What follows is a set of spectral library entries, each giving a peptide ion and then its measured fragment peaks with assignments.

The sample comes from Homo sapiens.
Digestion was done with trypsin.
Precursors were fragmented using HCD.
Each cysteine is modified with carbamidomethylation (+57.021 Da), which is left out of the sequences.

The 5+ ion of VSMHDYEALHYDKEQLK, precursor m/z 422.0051
658.449, 10000
530.775, 6802 <y(8)++>
545.366, 6743
446.296, 5610
596.956, 4822 <y(14)+++>
251.102, 4722
187.071, 4712
502.738, 4116
923.482, 4026 <y(7)>
147.113, 3782 <y(1)>
447.968, 3745
622.835, 3735 <y(10)++>
159.077, 3574
502.988, 3386
253.093, 3110
471.166, 3098 <SMHD internal>
502.487, 3066
347.229, 2922
260.197, 2881 <y(2)>
191.084, 2671
462.246, 2654 <y(7)++>
448.219, 2610
729.320, 2469
300.155, 2377
687.355, 2236 <y(11)++>
760.420, 2224 <y(6)>
587.316, 2219 <y(9)++>
616.230, 2036
354.186, 1995 <y(8)+++>
834.311, 1888
645.391, 1766 <y(5)>
634.221, 1713
269.107, 1671
356.139, 1560 <SMH internal>
251.149, 1526
416.158, 1476 <HDY internal>
288.202, 1475
763.275, 1466
338.129, 1425 <SMH-H2O internal>
498.233, 1423
517.300, 1412 <y(4)>
443.717, 1385
452.571, 1310
826.400, 1261 <y(13)++>
678.352, 1186 <y(11)-H2O++>
279.097, 1177
384.133, 1165 <MHD internal>
371.229, 1117 <y(3)-NH3>
301.130, 1116
539.257, 1104
521.771, 1097 <y(8)-H2O++>
398.146, 1062
185.165, 1058
303.620, 996
401.286, 950
497.986, 943
273.135, 920
388.254, 920 <y(3)>
481.231, 889
614.309, 880
545.198, 868 <HDYE internal>
175.119, 865
322.187, 858 <ALH internal>
443.968, 853
Certainty: high

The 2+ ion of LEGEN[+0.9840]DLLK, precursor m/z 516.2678
789.402, 10000 <y(7)>
215.140, 8442 <a(2)>
918.447, 3835 <y(8)>
243.135, 3496 <b(2)>
788.417, 1904
900.433, 1368 <y(8)-H2O>
147.113, 1366 <y(1)>
260.198, 1055 <y(2)>
530.213, 956
373.282, 928 <y(3)>
129.103, 867 <y(1)-H2O>
603.337, 862 <y(5)>
133.087, 768
488.313, 716 <y(4)>
917.461, 675
464.961, 640
197.129, 614
643.298, 588
502.216, 580
130.087, 536 <y(1)-NH3>
528.162, 493
239.090, 484
301.143, 463
417.127, 460 <GEN[+0.9840]D internal>
120.081, 436
485.193, 420
512.201, 380
659.257, 373 <b(6)>
641.244, 351 <b(6)-H2O>
187.072, 347 <EG internal>
732.383, 335 <y(6)>
344.146, 335 <N[+0.9840]DL internal>
510.152, 333
484.208, 332
300.157, 212 <b(3)>
229.119, 209 <DL internal>
771.390, 193 <y(7)-H2O>
615.305, 184
242.187, 166 <y(2)-H2O>
465.957, 161
284.012, 158
899.455, 156
714.368, 147 <y(6)-H2O>
754.353, 133
177.113, 131
136.076, 130
597.290, 129
159.077, 128 <EG-CO internal>
169.061, 120 <EG-H2O internal>
302.100, 120 <GEN[+0.9840] internal>
175.071, 115
588.307, 110
410.230, 108
413.130, 107
191.092, 104
404.332, 101
266.984, 101
Certainty: high